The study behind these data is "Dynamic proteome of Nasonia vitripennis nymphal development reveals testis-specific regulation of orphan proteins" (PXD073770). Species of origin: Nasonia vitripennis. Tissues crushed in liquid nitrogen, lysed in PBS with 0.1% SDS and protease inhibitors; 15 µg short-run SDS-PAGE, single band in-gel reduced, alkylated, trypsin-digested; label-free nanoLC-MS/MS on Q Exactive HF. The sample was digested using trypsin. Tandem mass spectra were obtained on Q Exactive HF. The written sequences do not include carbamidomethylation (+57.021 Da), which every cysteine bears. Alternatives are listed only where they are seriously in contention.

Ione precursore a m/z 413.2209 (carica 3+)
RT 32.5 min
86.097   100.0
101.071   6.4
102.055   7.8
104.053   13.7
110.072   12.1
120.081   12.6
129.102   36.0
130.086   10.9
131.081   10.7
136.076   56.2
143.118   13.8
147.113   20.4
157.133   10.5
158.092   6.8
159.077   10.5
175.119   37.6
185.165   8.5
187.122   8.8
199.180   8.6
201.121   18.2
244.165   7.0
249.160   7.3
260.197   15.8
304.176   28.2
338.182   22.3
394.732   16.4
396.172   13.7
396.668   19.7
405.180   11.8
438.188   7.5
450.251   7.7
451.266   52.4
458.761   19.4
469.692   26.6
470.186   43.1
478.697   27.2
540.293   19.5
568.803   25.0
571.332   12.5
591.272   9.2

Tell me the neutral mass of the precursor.
By the relation M = (m/z − 1.00728) × 3, M is 1236.641 Da.

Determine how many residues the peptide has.
It contains 10 residues.

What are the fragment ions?
| m/z | ion |
|---|---|
| 175.119 | y1 |
| 394.732 | y6++ |
| 458.761 | y7++ |
| 540.293 | y8++ |
| 568.803 | y9++ |
| 159.077 | b2 |
| 158.092 | y1-NH3 |
| 450.251 | y7-NH3++ |
| 131.081 | a2 |
| 86.097 | imm(L/I) |
| 101.071 | imm(Q) |
| 136.076 | imm(Y) |

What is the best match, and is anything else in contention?
TGYQALCIRR
Conf.: 99%

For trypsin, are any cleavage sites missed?
1, after R9.